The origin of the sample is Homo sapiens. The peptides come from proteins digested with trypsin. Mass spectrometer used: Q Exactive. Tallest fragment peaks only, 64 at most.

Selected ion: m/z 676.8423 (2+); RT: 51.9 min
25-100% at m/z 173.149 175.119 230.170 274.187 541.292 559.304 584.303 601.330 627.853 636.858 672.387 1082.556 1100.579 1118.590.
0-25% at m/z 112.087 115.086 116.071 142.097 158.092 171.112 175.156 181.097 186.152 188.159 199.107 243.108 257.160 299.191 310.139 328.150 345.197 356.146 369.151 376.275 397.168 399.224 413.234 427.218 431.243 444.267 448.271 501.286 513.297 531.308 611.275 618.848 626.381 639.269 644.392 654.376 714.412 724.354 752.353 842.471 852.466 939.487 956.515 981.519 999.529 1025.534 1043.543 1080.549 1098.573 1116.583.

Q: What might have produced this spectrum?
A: (tmt)-S(ph)NQIPTEVR
Probability correct: 99%

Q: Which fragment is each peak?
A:
  112.087 immonium R-NH3
  158.092 y1-NH3
  175.119 y1
  230.170 tag ion
  257.160 y2-NH3
  274.187 y2
  310.139 int(PTE-H2O)
  328.150 int(PTE)
  397.168 b1
  413.234 b2-H3PO4
  427.218 int(PTEV)
  541.292 b3-H3PO4
  584.303 y5-NH3
  601.330 y5
  611.275 a3
  627.853 prec-H3PO4++
  639.269 b3
  654.376 b4-H3PO4
  714.412 y6
  724.354 a4
  752.353 b4
  842.471 y7
  939.487 y8-NH3
  956.515 y8
  981.519 b7-H3PO4

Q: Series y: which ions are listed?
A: y1, y2, y5, y6, y7 and y8.